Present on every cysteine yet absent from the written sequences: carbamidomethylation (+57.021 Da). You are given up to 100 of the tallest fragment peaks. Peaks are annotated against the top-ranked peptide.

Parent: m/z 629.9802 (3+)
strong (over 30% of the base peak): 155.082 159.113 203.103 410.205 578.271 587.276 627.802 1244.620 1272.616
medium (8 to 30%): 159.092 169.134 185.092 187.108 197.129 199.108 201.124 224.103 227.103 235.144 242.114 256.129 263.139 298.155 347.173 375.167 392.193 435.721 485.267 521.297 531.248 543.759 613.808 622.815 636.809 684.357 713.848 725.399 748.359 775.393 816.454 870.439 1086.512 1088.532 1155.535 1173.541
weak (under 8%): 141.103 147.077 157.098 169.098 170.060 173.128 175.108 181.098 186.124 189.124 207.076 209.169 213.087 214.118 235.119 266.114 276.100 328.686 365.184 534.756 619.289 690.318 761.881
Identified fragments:
y2+ 189.12
b4+ 521.30
b5+ 684.36
b6+ 870.44
b6++ 435.72
b8+ 1086.51
b8++ 543.76
b9+ 1173.54
b9++ 587.28
b10+ 1272.62
b10++ 636.81
b12++ 713.85
b8-H2O++ 534.76
b9-H2O+ 1155.54
b9-H2O++ 578.27
b10-H2O++ 627.80
b13-H2O++ 748.36
a10+ 1244.62
int PG 155.08
int SV-CO 159.11
int SV-H2O 169.10
int VP-CO 169.13
int SV 187.11
int VP 197.13
int PGS-H2O 224.10
int PGS 242.11
immonium W 159.09
Possible sequences: {"HRNIYWTDSVPGSVSVA": "90%"}
Elemental formula: C84H126N24O26
Theoretical neutral mass: 1886.9275 Da
Precursor mass error: -4.6 ppm
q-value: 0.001
Protein: Low-density lipoprotein receptor (Ldlr, P35951)
Position in protein: 485-501
Observed mass: 1886.919 Da
Stretches of unproven order: H1-I4, T7-D8, P11-G12, S13-S15, V16-A17

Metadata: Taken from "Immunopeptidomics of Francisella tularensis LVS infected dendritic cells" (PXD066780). MHC-II (I-Ab) complexes were immunoprecipitated with Y-3P antibody, acid-eluted and cleaned by SCX and C18 solid-phase extraction. Bacterial pellets were lysed in SDC and digested with Lys-C/trypsin. Nano-LC C18 reversed phase with positive-mode HCD DDA on a Q Exactive. No enzymatic digestion preceded the measurement of these peptides. Instrument of acquisition: Q Exactive.